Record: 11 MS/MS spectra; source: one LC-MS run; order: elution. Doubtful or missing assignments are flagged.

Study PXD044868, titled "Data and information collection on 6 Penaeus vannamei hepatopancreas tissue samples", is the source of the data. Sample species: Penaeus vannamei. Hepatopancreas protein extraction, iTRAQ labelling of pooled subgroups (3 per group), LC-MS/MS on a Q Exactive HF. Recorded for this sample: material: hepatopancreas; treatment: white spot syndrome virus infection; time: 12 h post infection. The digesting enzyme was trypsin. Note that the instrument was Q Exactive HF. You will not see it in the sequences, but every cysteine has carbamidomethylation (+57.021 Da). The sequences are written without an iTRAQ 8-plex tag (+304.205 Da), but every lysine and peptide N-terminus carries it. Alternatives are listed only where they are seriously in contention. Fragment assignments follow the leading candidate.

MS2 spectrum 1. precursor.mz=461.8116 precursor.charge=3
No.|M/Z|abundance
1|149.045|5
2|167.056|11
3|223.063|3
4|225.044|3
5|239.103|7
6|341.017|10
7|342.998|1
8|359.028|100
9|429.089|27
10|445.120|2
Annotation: no assignments
Proposed sequence: no reliable match
Observed mass: 1382.413 Da

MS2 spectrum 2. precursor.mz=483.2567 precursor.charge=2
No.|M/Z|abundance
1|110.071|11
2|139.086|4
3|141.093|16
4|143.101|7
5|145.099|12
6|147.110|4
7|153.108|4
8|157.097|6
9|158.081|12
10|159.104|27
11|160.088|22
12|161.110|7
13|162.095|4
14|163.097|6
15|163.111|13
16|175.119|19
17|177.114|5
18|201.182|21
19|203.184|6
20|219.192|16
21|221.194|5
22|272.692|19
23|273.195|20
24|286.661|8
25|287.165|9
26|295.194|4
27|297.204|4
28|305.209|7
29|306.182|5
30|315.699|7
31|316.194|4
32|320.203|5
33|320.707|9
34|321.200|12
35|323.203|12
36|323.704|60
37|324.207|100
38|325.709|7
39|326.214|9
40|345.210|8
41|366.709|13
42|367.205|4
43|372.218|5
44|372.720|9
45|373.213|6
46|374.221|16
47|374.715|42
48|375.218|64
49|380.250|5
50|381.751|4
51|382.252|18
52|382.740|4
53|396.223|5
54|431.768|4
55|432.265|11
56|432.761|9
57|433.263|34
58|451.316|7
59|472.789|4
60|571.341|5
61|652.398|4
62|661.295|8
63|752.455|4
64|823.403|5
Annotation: no assignments
Proposed sequence: no confident match
Observed mass: 964.499 Da

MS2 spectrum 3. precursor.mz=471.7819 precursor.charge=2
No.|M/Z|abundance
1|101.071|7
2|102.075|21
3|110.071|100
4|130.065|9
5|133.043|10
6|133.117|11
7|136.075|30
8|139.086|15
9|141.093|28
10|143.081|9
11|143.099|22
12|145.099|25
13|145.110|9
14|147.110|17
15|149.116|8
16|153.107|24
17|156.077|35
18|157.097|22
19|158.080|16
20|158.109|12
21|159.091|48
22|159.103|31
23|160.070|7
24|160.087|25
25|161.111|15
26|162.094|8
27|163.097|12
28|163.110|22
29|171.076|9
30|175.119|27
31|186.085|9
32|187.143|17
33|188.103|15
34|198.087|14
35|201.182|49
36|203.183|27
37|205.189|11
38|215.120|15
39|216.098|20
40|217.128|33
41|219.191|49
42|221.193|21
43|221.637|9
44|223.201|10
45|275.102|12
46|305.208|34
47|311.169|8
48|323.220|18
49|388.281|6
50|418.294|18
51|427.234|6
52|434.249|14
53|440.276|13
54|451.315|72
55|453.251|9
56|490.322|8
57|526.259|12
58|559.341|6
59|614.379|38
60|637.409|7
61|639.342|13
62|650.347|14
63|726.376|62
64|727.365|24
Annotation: no assignments
Proposed sequence: no confident match
Observed mass: 941.549 Da

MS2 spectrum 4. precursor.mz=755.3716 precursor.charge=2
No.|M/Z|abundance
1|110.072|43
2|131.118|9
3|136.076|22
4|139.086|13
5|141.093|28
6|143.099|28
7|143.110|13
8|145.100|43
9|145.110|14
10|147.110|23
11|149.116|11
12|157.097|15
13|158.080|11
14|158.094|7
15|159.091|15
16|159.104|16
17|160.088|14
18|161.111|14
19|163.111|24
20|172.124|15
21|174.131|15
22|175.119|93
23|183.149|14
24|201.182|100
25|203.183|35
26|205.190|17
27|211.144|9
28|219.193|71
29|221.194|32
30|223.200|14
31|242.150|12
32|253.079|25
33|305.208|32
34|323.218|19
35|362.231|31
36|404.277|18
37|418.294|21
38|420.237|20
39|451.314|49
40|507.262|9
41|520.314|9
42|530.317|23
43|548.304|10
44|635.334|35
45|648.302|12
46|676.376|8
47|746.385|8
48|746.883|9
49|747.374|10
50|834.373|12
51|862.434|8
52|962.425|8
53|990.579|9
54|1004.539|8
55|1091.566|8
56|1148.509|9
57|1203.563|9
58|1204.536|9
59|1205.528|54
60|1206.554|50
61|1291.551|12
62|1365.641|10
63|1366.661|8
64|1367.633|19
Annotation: 175.119 [y1], 362.231 [b1], 159.091 [imm(W)], 648.302 [y5], 834.373 [y7], 548.304 [b2], 1148.509 [y9], 520.314 [a2], 1203.563 [b8-NH3], 676.376 [b3], 862.434 [b5], 962.425 [y8], 158.094 [y1-NH3]
Proposed sequence: GWQGEATWDR [medium]
Observed mass: 1508.729 Da

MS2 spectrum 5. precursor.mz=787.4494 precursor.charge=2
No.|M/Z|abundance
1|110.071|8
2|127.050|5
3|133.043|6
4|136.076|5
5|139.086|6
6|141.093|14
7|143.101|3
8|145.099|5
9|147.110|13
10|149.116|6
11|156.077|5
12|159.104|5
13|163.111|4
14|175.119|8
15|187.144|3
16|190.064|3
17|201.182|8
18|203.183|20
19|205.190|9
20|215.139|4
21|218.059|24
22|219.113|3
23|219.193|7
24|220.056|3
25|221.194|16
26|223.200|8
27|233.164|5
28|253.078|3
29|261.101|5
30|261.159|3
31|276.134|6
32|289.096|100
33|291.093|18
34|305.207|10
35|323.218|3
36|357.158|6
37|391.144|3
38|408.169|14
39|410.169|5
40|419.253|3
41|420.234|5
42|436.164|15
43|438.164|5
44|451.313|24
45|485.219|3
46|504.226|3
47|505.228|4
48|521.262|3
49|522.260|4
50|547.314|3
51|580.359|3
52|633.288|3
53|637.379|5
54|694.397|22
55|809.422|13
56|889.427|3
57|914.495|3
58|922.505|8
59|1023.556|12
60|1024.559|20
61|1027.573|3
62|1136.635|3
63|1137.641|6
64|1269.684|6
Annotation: 175.119 [y1], 1137.641 [y10-H2O], 419.253 [b1], 1027.573 [y9], 914.495 [y8], 547.314 [b2]
Proposed sequence: NQILSPAELER [low]
Observed mass: 1572.884 Da

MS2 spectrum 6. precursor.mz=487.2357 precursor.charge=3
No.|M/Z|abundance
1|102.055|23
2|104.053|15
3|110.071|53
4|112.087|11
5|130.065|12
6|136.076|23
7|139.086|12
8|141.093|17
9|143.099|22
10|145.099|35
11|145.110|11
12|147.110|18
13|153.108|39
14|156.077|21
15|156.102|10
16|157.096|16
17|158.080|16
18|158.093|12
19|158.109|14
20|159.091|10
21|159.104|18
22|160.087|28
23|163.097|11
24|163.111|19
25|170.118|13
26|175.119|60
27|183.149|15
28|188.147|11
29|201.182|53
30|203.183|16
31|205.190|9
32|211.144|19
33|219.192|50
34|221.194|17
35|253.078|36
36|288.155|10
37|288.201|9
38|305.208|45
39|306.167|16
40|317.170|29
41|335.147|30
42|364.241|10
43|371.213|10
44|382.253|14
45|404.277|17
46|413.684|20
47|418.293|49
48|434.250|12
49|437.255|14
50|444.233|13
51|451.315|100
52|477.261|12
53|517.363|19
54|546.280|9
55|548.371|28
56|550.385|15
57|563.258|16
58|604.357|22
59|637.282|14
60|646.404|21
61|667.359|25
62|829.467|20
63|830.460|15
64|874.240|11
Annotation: 175.119 [y1], 335.147 [y2], 563.258 [y4], 637.282 [b3], 158.093 [y1-NH3], 477.261 [b2], 112.087 [imm(R-NH3)]
Proposed sequence: GDCFILDCR [low]
Observed mass: 1458.685 Da

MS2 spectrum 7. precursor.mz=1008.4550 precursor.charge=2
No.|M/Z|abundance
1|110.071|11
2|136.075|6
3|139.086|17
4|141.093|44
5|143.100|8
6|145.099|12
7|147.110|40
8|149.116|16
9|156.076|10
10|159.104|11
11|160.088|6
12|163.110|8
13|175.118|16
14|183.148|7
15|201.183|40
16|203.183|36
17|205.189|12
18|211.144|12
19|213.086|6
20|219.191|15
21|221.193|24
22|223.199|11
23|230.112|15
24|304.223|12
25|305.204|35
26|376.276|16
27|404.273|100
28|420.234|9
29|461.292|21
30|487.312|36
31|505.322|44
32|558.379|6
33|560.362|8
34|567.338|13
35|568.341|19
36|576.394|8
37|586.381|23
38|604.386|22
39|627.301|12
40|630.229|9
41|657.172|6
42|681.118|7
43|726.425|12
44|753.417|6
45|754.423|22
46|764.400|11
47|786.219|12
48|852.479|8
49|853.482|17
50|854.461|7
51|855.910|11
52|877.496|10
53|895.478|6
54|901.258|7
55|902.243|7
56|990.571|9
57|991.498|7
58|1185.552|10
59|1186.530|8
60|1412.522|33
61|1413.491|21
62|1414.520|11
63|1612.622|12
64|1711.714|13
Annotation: no assignments
Proposed sequence: unassigned
Observed mass: 2014.895 Da

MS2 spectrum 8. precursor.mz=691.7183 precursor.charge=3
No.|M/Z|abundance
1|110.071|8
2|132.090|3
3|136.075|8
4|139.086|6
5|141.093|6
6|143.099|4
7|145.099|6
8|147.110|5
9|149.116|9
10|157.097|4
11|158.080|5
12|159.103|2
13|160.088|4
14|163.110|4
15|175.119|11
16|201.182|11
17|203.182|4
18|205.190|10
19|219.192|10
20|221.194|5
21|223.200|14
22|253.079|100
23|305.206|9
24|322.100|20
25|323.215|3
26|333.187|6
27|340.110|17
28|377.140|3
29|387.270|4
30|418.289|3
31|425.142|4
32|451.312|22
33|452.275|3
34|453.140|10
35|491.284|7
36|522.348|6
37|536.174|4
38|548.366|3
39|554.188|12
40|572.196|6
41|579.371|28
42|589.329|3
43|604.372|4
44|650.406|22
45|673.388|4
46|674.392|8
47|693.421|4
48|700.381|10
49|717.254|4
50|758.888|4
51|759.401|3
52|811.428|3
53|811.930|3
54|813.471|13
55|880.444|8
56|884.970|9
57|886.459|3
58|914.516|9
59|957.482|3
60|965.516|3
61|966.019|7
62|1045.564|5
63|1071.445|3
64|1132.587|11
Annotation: no assignments
Proposed sequence: unknown
Observed mass: 2072.133 Da

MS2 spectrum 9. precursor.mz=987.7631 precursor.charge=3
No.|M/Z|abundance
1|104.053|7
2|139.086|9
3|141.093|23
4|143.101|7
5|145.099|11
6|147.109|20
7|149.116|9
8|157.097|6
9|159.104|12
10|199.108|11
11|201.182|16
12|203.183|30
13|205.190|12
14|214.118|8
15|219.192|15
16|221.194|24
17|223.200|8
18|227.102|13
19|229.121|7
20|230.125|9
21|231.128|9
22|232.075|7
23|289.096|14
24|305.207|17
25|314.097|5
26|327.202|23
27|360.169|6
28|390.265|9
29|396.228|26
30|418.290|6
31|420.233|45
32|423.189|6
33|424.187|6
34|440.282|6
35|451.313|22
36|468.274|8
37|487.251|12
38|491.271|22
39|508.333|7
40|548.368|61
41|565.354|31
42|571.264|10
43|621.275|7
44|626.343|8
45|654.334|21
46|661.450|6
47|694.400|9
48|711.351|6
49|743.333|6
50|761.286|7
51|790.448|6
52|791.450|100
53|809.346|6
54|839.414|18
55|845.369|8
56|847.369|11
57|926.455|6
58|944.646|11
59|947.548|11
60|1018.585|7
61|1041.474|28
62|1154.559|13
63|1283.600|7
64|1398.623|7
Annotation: no assignments
Proposed sequence: unidentified
Observed mass: 2960.267 Da

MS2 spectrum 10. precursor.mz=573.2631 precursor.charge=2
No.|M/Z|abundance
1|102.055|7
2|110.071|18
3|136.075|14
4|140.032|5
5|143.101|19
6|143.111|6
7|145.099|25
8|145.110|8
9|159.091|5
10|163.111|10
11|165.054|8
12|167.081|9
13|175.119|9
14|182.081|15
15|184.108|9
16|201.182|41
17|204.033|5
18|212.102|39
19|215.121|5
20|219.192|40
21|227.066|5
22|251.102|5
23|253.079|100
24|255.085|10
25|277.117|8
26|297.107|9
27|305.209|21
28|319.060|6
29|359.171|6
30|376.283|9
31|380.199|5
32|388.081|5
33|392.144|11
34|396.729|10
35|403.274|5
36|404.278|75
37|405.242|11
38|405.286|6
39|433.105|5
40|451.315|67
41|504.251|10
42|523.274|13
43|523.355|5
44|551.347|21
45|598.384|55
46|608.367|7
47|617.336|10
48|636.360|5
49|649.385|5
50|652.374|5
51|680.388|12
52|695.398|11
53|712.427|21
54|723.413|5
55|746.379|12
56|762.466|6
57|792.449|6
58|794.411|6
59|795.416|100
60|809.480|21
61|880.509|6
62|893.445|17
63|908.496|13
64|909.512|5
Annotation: no assignments
Proposed sequence: not identified
Observed mass: 1144.512 Da

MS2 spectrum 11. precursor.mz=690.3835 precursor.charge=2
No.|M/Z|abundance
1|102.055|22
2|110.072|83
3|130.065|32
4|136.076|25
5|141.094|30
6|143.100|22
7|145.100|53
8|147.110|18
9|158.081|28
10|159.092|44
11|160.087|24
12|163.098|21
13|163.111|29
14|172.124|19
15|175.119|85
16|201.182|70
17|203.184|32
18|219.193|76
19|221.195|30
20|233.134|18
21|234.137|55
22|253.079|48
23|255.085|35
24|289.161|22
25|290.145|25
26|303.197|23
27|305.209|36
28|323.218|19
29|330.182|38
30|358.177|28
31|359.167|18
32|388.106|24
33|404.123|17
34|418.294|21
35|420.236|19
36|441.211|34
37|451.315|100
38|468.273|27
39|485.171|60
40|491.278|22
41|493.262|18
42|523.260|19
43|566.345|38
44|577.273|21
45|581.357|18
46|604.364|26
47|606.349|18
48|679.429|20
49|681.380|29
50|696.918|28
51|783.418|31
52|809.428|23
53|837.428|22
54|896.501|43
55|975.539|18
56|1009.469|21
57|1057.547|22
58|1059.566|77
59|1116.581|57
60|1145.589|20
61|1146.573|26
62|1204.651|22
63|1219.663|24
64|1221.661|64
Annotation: 175.119 [y1], 305.209 [intact tag], 681.380 [precursor-H2O++], 468.273 [b1], 136.076 [imm(Y)], 289.161 [y2], 523.260 [y4], 359.167 [y3-NH3], 581.357 [b2]
Proposed sequence: YLYLFSNR [medium]
Observed mass: 1378.752 Da